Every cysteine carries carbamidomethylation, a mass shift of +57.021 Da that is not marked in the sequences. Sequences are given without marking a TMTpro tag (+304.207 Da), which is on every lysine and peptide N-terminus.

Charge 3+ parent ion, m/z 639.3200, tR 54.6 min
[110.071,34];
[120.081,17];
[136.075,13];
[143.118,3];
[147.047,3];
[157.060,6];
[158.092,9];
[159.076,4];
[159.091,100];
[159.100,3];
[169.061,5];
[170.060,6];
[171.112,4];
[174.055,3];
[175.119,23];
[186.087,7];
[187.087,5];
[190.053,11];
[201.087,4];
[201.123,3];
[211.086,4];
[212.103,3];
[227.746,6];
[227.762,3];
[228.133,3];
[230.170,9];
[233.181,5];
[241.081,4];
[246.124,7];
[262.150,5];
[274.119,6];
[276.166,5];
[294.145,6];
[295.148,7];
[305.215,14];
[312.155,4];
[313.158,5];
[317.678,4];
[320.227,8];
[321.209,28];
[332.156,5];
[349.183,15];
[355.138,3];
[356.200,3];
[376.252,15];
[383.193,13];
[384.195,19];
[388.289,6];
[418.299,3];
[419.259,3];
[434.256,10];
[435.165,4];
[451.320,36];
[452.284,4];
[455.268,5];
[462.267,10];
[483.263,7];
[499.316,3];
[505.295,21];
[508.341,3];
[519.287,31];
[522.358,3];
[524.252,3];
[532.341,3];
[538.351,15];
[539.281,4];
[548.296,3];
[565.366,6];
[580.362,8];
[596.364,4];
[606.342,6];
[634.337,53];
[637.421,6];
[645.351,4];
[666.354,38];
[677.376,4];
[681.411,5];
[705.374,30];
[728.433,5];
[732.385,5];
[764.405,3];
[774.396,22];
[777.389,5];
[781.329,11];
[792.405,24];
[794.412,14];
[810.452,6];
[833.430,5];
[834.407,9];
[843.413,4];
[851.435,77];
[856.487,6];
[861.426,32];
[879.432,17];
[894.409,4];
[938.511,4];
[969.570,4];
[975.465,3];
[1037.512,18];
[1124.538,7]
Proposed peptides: {"AEEASSWGQFGLSSR": "firm"}
Modified residues: only the fixed ones
Chemical formula: C77[13C]7H127N21[15N]2O28
Share of listed intensity explained: 60%
Bond coverage: 14 of 14
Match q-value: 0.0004
From protein: Treslin (TICRR, Q7Z2Z1)
Organism: Homo sapiens
Observed mass: 1914.938 Da
Order taken from the database: none
Explained peaks:
y1	175.119
y2	262.150
y3	349.183
y4	462.267
y5	519.287
y6	666.354
y7	794.412
y8	851.435
y9	1037.512
y10	1124.538
b1	376.252
b2	505.295
b3	634.337
b4	705.374
b5	792.405
b6	879.432
y1-NH3	158.092
y3-NH3	332.156
y7-NH3	777.389
y8-H2O	833.430
y8-NH3	834.407
b5-H2O	774.396
b6-H2O	861.426
a3	606.342
a4	677.376
a5	764.405
internal GL-CO	143.118
internal AS	159.076
internal GL	171.112
internal GQ	186.087
internal EA	201.087
internal LS	201.123
internal SW-CO	246.124
internal SW	274.119
imm. F	120.081
imm. W	159.091
intact tag	305.215

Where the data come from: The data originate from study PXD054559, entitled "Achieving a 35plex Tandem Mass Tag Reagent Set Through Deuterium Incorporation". The sample derives from Homo sapiens. Conditions of this sample: material: cells. enzyme=trypsin. Fragmentation mode: HCD.